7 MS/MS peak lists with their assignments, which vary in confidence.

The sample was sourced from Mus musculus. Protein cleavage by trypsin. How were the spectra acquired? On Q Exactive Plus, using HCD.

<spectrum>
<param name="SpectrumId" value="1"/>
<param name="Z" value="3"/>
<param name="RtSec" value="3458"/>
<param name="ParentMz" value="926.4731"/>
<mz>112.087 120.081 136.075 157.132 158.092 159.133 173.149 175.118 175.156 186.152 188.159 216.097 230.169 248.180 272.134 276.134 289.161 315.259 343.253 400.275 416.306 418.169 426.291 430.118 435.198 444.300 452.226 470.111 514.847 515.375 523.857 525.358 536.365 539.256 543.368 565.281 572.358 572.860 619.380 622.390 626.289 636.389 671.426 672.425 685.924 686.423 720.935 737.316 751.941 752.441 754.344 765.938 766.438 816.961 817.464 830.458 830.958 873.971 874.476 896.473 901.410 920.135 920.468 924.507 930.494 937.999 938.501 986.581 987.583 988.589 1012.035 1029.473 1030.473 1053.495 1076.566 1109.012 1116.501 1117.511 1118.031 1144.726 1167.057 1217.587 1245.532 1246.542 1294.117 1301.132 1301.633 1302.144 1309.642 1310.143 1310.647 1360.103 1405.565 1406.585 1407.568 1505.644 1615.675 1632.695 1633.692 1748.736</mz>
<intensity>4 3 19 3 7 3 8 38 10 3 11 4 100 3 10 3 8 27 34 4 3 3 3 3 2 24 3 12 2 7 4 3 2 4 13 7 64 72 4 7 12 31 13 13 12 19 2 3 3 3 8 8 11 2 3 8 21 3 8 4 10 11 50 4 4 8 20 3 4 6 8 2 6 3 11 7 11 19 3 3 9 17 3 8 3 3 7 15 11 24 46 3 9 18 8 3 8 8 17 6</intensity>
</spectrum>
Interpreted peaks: 175.118: y1, 289.161: y2, 452.226: y3, 539.256: y4, 626.289: y5, 754.344: y6, 901.410: y7, 1029.473: y8, 1116.501: y9, 1245.532: y10, 1405.565: y11, 1632.695: y13, 343.253: b1, 444.300: b2, 543.368: b3, 671.426: b4, 514.847: b5 2+, 572.358: b6 2+, 636.389: b7 2+, 685.924: b8 2+, 765.938: b9 2+, 830.458: b10 2+, 873.971: b11 2+, 937.999: b12 2+, 1301.132: b18 2+, 158.092: y1-NH3, 272.134: y2-NH3, 435.198: y3-NH3, 737.316: y6-NH3, 1615.675: y13-NH3, 426.291: b2-H2O, 525.358: b3-H2O, 315.259: a1, 416.306: a2, 515.375: a3, 920.135: parent-NH3 3+, 112.087: R-NH3 immonium, 120.081: F immonium, 136.075: Y immonium, 230.169: cleaved tag, 572.860: b6 2+ isotope, 672.425: b4 isotope, 686.423: b8 2+ isotope, 766.438: b9 2+ isotope, 830.958: b10 2+ isotope, 874.476: b11 2+ isotope, 920.468: parent-NH3 3+ isotope, 938.501: b12 2+ isotope, 1030.473: y8 isotope, 1117.511: y9 isotope, 1246.542: y10 isotope, 1301.633: b18 2+ isotope, 1302.144: b18 2+ 2nd isotope, 1633.692: y13 isotope
Candidate: (tmt)-LTVQK(tmt)DQVC(cam)ESQFQSSYNR as its M+2 isotope (prob. 98%)
Cleavages seen: 18 of 18
Protein's organism: Mus musculus
Neutral mass: 2776.397 Da (M+2 peak)

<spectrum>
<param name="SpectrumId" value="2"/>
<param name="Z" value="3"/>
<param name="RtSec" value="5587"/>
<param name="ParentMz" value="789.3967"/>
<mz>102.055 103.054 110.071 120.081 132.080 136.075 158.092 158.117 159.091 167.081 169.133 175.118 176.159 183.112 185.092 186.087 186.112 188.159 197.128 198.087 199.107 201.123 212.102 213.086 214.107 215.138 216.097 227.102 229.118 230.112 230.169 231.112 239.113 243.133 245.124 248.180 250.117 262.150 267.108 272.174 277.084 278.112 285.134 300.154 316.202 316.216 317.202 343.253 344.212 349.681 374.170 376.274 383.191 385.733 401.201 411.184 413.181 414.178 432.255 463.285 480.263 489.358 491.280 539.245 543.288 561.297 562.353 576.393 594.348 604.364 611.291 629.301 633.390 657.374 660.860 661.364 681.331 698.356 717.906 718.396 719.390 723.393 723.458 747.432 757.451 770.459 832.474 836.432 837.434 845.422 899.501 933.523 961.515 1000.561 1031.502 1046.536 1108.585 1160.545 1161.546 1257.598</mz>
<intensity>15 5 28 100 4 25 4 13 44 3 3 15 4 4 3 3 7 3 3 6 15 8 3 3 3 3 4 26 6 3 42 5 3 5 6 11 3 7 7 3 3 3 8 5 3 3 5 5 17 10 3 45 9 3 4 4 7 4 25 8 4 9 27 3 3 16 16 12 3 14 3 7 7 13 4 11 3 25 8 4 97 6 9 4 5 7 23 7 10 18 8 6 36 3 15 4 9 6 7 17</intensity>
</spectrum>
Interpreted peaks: 175.118: y1, 262.150: y2, 432.255: y4, 561.297: y5, 698.356: y6, 349.681: y6 2+, 845.422: y7, 1031.502: y8, 1160.545: y9, 1257.598: y10, 629.301: y10 2+, 344.212: b1, 491.280: b2, 604.364: b3, 719.390: b4, 832.474: b5, 961.515: b6, 1108.585: b7, 158.092: y1-NH3, 245.124: y2-NH3, 543.288: y5-H2O, 681.331: y6-NH3, 316.216: a1, 463.285: a2, 933.523: a6, 183.112: internal LS-H2O, 199.107: internal PE-CO, 201.123: internal LS, 215.138: internal IE-CO, 227.102: internal PE, 229.118: internal ID, 239.113: internal HE-CO, 243.133: internal IE, 267.108: internal HE, 285.134: internal FH, 300.154: internal EGL, 374.170: internal EFP, 413.181: internal PEW, 414.178: internal FHE, 102.055: E immonium, 110.071: H immonium, 120.081: F immonium, 159.091: W immonium, 230.169: cleaved tag, 1161.546: y9 isotope
Candidate: (tmt)-NFIDIEFPEWFHEGLSR as its M+1 isotope (prob. 99%)
Cleavages seen: 15 of 16
Protein's organism: Mus musculus
Neutral mass: 2365.168 Da (M+1 peak)

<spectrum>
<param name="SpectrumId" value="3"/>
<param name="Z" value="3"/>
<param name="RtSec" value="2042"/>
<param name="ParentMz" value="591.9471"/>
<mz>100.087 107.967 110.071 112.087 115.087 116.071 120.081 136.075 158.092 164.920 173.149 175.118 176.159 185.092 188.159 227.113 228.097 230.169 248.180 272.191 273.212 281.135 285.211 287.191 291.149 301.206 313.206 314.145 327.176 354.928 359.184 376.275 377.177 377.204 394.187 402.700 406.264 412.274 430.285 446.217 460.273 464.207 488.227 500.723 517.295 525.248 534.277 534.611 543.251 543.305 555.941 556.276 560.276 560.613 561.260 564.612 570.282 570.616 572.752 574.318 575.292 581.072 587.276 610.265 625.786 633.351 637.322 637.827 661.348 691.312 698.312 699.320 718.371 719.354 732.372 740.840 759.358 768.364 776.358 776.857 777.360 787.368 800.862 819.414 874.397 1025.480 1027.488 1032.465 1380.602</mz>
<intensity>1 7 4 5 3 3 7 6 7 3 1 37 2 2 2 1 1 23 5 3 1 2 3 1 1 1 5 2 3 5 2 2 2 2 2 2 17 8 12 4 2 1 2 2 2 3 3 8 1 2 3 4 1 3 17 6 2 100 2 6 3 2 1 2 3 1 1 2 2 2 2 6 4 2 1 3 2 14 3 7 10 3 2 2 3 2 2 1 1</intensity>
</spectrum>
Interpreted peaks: 175.118: y1, 377.177: y3, 464.207: y4, 561.260: y5, 281.135: y5 2+, 359.184: y6 2+, 402.700: y7 2+, 446.217: y8 2+, 525.248: y10 2+, 625.786: y13 2+, 699.320: y14 2+, 377.204: b1, 158.092: y1-NH3, 543.251: y5-H2O, 787.368: y7-NH3, 394.187: y7-NH3 2+, 874.397: y8-NH3, 488.227: y9-NH3 2+, 1032.465: y10-NH3, 1380.602: y14-NH3, 460.273: b2-CH4SO, 517.295: b3-CH4SO, 574.318: b4-CH4SO, 661.348: b5-CH4SO, 718.371: b6-CH4SO, 819.414: b7-CH4SO, 570.616: parent-CH4SO 3+, 112.087: R-NH3 immonium, 120.081: F immonium, 230.169: cleaved tag
Candidate: (tmt)-M(ox)FGGSGTSSRPSSN(deam)R (prob. 99%)
Cleavages seen: 10 of 14
Protein's organism: Mus musculus
Neutral mass: 1772.819 Da

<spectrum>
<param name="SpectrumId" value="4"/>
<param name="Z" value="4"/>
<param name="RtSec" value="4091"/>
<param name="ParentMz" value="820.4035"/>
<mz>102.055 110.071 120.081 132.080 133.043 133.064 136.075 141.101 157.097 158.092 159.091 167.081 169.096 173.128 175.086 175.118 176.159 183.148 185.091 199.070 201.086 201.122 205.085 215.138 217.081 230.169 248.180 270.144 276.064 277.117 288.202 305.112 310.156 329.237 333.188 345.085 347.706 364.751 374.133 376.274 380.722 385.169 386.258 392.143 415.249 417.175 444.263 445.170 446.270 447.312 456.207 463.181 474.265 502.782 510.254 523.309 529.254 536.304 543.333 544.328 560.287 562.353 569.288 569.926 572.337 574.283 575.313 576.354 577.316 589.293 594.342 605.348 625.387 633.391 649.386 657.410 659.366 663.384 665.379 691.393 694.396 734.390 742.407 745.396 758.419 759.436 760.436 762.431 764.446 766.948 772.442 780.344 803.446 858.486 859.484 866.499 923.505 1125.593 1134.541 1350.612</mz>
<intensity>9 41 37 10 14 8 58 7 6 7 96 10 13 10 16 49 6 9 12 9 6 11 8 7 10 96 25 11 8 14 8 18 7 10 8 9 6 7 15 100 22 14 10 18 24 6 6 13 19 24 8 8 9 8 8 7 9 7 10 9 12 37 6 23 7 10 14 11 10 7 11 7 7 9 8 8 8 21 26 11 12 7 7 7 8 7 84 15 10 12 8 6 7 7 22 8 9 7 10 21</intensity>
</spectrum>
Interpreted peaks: 376.274: y1, 562.353: y2, 691.393: y3, 762.431: y4, 329.237: b1, 444.263: b2, 758.419: b5, 858.486: y5-NH3, 102.055: E immonium, 110.071: H immonium, 159.091: W immonium, 230.169: cleaved tag, 859.484: y5-NH3 isotope
Candidate: (tmt)-VDTVNNM(ox)ADELIN(deam)SGHSDAATIAEWK(tmt) as its M+2 isotope (prob. 55%) / (tmt)-VDTVNN(deam)M(ox)ADELINSGHSDAATIAEWK(tmt) as its M+2 isotope (prob. 10%) / (tmt)-VDTVNNM(ox)ADELINSGHSDAATIAEWK(tmt) as its M+3 isotope (prob. 10%)
Deamidation and a 13C precursor both add about 1 Da.
Neutral mass: 3277.585 Da (M+2 peak)

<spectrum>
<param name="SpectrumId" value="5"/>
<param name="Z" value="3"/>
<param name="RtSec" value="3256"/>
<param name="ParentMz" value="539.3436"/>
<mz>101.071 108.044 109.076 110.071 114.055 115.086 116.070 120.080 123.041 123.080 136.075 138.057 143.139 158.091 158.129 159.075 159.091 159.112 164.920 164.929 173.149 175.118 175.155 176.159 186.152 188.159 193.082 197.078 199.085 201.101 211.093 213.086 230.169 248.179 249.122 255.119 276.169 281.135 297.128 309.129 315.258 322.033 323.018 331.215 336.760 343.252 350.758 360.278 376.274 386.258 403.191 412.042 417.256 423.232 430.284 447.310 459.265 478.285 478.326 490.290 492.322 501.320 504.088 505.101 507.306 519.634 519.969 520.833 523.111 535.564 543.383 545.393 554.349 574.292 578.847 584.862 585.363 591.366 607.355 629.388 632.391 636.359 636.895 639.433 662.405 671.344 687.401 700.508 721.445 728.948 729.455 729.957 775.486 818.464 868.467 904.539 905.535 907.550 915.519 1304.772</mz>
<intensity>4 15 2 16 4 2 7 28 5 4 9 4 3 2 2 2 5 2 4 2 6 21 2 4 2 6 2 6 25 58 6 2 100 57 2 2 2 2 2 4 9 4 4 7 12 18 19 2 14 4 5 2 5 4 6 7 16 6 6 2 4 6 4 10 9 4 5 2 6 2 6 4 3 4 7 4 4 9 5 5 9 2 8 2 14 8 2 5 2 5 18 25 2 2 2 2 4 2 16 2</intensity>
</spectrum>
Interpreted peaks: 376.274: y1, 447.310: y2, 632.391: y4, 818.464: y5, 915.519: y6, 636.895: y7 2+, 343.252: b1, 700.508: b2, 350.758: b2 2+, 492.322: b4 2+, 520.833: b5 2+, 584.862: b6 2+, 430.284: y2-NH3, 315.258: a1, 101.071: Q immonium, 159.091: W immonium, 230.169: cleaved tag, 585.363: b6 2+ isotope
Candidate: (tmt)-LK(tmt)PWGQAK(tmt) as its M+1 isotope (prob. 99%)
Cleavages seen: 7 of 7
Protein's organism: Mus musculus
Neutral mass: 1615.009 Da (M+1 peak)

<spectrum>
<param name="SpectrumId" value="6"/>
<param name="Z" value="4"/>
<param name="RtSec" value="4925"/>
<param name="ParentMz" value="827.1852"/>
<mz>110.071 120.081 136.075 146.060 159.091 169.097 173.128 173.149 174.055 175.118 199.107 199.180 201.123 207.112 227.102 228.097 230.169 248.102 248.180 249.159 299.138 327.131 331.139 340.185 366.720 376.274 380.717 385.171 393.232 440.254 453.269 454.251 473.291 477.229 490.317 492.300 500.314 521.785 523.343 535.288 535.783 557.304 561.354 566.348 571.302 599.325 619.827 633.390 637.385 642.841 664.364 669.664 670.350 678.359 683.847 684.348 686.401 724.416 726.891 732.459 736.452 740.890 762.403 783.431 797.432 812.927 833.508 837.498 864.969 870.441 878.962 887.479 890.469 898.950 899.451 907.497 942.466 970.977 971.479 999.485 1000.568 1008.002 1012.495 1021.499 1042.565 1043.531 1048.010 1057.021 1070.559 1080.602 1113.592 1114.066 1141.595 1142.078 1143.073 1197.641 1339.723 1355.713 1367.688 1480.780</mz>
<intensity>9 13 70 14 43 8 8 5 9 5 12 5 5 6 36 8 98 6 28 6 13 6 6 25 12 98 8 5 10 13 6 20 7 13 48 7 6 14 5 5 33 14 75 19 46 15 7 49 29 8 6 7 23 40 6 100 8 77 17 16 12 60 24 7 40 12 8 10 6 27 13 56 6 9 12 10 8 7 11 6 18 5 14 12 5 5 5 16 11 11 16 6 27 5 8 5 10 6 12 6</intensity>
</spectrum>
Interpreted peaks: 376.274: y1, 566.348: y2, 637.385: y3, 736.452: y4, 837.498: y5, 1080.602: y7, 393.232: b1, 492.300: b2, 1197.641: b8, 599.325: b8 2+, 642.841: b9 2+, 1355.713: b10, 678.359: b10 2+, 726.891: b11 2+, 762.403: b12 2+, 812.927: b13 2+, 870.441: b14 2+, 898.950: b15 2+, 942.466: b16 2+, 970.977: b17 2+, 1021.499: b18 2+, 1057.021: b19 2+, 1142.078: b21 2+, 1012.495: b18-H2O 2+, 1048.010: b19-H2O 2+, 385.171: internal PATD, 136.075: Y immonium, 159.091: W immonium, 230.169: cleaved tag, 899.451: b15 2+ isotope, 971.479: b17 2+ isotope
Candidate: (tmt)-YVLTGRYDSAPATDGSGTALGWTVAW(kyn)K(tmt) (prob. 85%)
Cleavages seen: 21 of 26
Protein's organism: Streptomyces avidinii
Neutral mass: 3304.712 Da

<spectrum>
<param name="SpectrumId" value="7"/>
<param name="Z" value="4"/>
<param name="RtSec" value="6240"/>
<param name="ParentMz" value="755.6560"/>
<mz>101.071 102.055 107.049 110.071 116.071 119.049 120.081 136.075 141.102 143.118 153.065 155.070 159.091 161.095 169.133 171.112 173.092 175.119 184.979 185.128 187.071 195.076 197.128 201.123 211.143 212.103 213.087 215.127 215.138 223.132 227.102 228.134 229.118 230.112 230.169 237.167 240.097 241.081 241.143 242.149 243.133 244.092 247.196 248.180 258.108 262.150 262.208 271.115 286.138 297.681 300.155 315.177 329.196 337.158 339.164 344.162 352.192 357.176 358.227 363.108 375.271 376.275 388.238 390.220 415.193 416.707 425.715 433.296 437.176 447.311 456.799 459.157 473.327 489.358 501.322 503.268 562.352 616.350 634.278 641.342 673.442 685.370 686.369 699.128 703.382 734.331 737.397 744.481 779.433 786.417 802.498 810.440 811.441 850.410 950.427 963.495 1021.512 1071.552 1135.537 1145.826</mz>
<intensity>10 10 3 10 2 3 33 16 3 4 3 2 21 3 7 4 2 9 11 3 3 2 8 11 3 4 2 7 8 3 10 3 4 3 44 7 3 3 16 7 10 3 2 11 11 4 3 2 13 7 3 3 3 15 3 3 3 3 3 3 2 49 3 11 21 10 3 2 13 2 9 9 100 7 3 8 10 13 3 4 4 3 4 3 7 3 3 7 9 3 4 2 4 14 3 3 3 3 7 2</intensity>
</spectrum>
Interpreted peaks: 376.275: y1, 473.327: y2, 237.167: y2 2+, 673.442: y4, 744.481: y5, 388.238: b2, 501.322: b3, 616.350: b4, 703.382: b5, 850.410: b6, 963.495: b7, 1135.537: b9, 685.370: b5-H2O, 786.417: b6-CH4SO, 1071.552: b9-CH4SO, 242.149: internal GIA, 286.138: internal LGD, 357.176: internal LQD, 101.071: Q immonium, 102.055: E immonium, 230.169: cleaved tag, 686.369: b5-H2O isotope
Candidate: (tmt)-ASLDSM(ox)LGDLEQELQDLGIATVPK(tmt) as its M+2 isotope (prob. 85%)
Cleavages seen: 11 of 23
Protein's organism: Mus musculus
Neutral mass: 3018.595 Da (M+2 peak)